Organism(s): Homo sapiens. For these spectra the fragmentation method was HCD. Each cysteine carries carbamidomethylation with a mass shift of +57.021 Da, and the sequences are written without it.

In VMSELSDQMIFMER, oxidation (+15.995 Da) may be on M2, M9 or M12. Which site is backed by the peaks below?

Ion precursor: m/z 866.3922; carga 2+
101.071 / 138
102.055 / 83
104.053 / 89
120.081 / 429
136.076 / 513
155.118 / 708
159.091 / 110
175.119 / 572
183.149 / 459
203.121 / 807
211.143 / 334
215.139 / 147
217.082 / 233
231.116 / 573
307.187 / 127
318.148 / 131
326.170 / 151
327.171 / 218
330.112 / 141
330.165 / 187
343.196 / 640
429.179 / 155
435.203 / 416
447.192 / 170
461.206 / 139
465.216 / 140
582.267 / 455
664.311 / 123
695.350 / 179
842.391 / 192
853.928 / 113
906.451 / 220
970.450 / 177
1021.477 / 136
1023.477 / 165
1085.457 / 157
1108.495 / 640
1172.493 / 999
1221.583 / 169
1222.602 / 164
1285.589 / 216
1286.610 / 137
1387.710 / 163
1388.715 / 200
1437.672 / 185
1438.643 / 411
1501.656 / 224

VMSELSDQM(ox)IFMER, with M9 as the site. Looking at y3 at 435.203, y4 at 582.267 and y5 at 695.350, the match is with M9, not with M12. M9 accounts for b2 at 231.116, y9 at 1172.493 and y12 at 1501.656, which M2 cannot do.

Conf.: 0.99
Fragment matches:
Imm-Q 101.071
Imm-E 102.055
Imm-M 104.053
Imm-F 120.081
y1 175.119
a2 203.121
int. SE 217.082
b2 231.116
b3 318.148
int. SEL 330.165
b4-H2O 429.179
y3 435.203
b4 447.192
int. MSEL 461.206
y4 582.267
y5 695.350
y6 842.391
y7-CH4SO 906.451
y7 970.450
y8-CH4SO 1021.477
y9 1172.493
y10 1285.589
y12-CH4SO 1437.672
y12 1501.656